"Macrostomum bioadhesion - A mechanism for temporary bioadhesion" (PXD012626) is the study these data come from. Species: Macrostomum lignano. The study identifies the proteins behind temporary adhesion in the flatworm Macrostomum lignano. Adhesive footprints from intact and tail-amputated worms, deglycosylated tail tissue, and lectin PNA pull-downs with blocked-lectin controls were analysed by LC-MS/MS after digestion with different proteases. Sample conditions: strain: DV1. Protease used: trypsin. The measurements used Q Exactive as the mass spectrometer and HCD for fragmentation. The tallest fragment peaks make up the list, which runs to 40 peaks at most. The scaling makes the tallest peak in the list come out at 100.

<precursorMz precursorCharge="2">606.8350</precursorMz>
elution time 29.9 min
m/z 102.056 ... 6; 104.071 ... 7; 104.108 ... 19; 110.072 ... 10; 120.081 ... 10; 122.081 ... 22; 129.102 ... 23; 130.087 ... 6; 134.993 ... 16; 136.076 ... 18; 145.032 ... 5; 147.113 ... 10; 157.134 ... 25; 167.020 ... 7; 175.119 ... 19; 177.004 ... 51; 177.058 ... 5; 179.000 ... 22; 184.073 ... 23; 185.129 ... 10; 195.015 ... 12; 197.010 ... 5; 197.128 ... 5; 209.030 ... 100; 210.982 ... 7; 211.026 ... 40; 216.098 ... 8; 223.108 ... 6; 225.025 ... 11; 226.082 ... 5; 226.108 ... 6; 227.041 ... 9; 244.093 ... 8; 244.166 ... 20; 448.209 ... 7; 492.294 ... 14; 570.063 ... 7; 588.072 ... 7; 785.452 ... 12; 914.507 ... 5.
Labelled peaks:
- immonium E, 102.06
- y1-H2O+, 129.10
- y1-NH3+, 130.09
- y1+, 147.11
- a2+, 157.13
- b2+, 185.13
- y2+, 244.17
- y8+, 785.45
Possible sequences: {"ALNEGGVQSLPK": "good"}
Modified residues: none; Molecular formula: C52H89N15O18; Error: +3.7 ppm; Bonds covered: 4 of 11